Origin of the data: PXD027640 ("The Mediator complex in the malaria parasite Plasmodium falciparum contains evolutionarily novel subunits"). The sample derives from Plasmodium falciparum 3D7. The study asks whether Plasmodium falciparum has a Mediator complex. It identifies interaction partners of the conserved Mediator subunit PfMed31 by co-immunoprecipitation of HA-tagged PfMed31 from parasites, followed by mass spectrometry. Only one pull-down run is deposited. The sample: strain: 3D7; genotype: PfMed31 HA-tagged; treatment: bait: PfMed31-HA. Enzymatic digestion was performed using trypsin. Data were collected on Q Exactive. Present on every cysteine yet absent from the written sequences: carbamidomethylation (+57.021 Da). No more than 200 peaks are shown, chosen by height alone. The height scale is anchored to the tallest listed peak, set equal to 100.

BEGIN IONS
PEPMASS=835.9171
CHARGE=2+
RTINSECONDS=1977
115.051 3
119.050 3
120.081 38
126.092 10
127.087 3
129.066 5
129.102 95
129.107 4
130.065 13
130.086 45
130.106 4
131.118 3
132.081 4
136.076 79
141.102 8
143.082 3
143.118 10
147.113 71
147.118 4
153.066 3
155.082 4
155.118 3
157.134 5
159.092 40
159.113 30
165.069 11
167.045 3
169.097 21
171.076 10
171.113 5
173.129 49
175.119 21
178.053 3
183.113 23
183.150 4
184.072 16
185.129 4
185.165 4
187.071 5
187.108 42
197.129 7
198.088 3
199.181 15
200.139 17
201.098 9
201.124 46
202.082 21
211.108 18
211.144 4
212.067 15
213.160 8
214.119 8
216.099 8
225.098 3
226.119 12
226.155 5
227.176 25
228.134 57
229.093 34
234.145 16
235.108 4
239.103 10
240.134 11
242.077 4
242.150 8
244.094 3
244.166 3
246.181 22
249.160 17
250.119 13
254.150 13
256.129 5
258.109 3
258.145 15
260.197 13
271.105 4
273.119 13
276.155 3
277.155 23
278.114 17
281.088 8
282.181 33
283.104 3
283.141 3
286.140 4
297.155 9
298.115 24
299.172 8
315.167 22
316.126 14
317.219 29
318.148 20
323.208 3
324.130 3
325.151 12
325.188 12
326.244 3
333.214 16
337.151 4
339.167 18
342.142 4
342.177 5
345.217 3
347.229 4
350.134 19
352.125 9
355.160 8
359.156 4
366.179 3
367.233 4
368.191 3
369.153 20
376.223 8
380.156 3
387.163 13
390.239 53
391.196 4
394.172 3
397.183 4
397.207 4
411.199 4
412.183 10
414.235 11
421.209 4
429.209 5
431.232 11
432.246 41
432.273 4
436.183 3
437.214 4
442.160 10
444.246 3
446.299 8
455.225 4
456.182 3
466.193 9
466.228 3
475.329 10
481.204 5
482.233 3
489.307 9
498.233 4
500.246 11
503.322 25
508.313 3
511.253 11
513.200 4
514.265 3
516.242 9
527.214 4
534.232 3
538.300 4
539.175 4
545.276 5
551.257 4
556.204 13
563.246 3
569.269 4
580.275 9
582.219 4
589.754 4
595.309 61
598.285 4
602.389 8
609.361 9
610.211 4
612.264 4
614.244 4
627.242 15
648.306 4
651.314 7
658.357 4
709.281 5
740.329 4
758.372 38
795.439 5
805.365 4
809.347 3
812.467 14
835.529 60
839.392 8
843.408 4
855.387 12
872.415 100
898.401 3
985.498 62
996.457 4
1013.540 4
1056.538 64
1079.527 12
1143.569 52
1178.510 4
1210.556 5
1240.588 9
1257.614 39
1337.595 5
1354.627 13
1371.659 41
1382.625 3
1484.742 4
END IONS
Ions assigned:
- 147.113: y1 +K
- 246.181: y2 +V
- 317.219: y3 +A
- 432.246: y4 +D
- 595.309: y5 +Y
- 758.372: y6 +Y
- 872.415: y7 +N
- 985.498: y8 +I
- 1056.538: y9 +A
- 1143.569: y10 +S
- 1257.614: y11 +N
- 1371.659: y12 +N
- 1484.742: y13 +I
- 187.108: b2 +VS
- 414.235: b4 +IN
- 1354.627: b12
- 129.102: y1-H2O
- 130.086: y1-NH3
- 855.387: y7-NH3
- 1240.588: y11-NH3
- 169.097: b2-H2O
- 282.181: b3-H2O
- 397.207: b4-NH3
- 511.253: b5-NH3
- 598.285: b6-NH3
- 1337.595: b12-NH3
- 159.113: a2
- 143.118: internal AV-CO
- 157.134: internal AI-CO
- 171.113: internal AV
- 173.129: internal SI-CO
- 183.113: internal SI-H2O
- 184.072: internal NS-H2O
- 185.129: internal AI
- 187.071: internal DA
- 200.139: internal IN-CO
- 201.098: internal NN-CO
- 201.124: internal SI
- 202.082: internal NS
- 228.134: internal IN
- 229.093: internal NN
- 250.119: internal NY-CO
- 273.119: internal NSA
- 278.114: internal NY
- 286.140: internal DAV
- 297.155: internal SIN-H2O
- 298.115: internal NNS-H2O
- 299.172: internal AIN
- 315.167: internal SIN
- 316.126: internal NNS
- 342.177: internal INN
- 350.134: internal YDA
- 387.163: internal NNSA
- 391.196: internal INY
- 429.209: internal SINN
- 442.160: internal YYD
- 513.200: internal YYDA
- 556.204: internal NYYD
- 136.076: imm(Y)
Rank 1: VSINNSAINYYDAVK, probability 90%
Molecular formula: C74H115N19O25
Monoisotopic mass: 1669.8312 Da
Explained intensity: 57%
Cleavages seen: 13 of 14
Organism: Plasmodium falciparum